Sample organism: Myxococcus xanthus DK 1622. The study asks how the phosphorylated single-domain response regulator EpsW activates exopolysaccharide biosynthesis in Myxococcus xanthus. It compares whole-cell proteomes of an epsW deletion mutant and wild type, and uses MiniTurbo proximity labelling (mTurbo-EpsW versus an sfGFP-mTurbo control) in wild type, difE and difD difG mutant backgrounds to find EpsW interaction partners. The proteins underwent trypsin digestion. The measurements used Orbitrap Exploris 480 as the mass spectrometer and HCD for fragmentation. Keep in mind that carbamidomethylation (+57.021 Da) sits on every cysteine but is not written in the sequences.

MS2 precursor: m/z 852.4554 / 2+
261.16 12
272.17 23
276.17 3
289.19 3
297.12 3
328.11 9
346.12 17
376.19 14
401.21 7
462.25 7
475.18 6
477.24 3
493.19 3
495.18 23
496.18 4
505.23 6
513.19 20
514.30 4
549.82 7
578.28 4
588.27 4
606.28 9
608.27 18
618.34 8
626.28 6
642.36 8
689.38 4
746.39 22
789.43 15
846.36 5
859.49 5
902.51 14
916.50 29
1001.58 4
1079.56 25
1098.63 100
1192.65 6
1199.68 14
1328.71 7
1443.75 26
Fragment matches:
  272.17 y2+
  401.21 y3+
  514.30 y4+
  642.36 y5+
  789.43 y6+
  902.51 y7+
  1001.58 y8+
  1098.63 y9+
  549.82 y9++
  1199.68 y10+
  1328.71 y11+
  1443.75 y12+
  261.16 b2+
  376.19 b3+
  505.23 b4+
  606.28 b5+
  588.27 b5-H2O+
  477.24 a4+
  578.28 a5+
  328.11 int DET-H2O
  346.12 int DET
Best hit: FIDETPVLFQLEPR 0.99
PTMs: none | Theoretical neutral mass: 1702.8930 Da | Mass error: +1.9 ppm | Intensity explained: 61% | Cleavages seen: 11 of 13 | From protein: Pyruvate carboxylase (pyc, Q1D5L2) | Position in protein: 454-467 | Species: Myxococcus xanthus | Stretches of unproven order: F1-I2, P13-R14